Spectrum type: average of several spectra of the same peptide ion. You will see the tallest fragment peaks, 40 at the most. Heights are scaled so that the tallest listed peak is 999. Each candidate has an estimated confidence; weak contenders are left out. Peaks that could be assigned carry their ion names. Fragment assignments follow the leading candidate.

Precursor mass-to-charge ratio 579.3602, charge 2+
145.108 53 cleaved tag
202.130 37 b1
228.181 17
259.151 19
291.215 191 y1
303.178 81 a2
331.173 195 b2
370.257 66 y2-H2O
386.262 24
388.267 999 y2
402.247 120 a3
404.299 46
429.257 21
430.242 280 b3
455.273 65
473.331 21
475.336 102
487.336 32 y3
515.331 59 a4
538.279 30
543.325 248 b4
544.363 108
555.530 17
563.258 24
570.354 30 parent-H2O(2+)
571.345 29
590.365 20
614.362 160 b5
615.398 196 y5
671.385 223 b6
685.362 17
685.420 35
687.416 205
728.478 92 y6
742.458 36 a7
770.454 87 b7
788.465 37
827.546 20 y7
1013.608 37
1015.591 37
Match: [iTRAQ4plex]-GEVLAGVPK[iTRAQ4plex]
Assignment confidence: 99%
Molecular formula: C47[13C]6H92N12[15N]2O14 | Theoretical neutral mass: 1156.7059 Da | Bond coverage: 8 of 8 | Order not shown by the fragments: none

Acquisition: The material is from Plasmodium falciparum. Fragmentation used: HCD.